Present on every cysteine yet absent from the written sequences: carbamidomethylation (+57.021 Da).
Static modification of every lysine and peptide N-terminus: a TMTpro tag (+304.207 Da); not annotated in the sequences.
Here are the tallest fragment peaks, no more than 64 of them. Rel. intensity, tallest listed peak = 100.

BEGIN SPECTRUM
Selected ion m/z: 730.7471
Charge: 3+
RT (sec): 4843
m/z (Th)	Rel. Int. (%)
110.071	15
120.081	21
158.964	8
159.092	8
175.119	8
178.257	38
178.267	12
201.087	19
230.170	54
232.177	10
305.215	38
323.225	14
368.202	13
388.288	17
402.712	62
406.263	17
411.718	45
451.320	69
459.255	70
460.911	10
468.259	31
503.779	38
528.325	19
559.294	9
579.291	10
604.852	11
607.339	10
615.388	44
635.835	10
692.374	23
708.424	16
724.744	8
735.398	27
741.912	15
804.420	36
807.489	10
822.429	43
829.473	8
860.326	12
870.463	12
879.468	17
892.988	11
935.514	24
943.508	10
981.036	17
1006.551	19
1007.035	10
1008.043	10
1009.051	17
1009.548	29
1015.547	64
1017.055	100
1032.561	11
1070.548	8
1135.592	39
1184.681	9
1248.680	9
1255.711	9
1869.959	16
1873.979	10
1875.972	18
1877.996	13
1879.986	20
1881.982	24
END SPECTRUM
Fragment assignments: none
Top candidate: unassigned

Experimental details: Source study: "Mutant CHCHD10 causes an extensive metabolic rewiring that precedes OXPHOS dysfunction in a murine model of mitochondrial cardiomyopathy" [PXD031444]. Species sampled: Mus musculus. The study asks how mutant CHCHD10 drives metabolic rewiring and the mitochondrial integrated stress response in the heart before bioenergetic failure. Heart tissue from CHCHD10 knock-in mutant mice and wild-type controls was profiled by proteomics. Conditions of this sample: material: heart. Proteins were cut into peptides with trypsin. The spectra come from Orbitrap Fusion Lumos, and fragmentation was by HCD.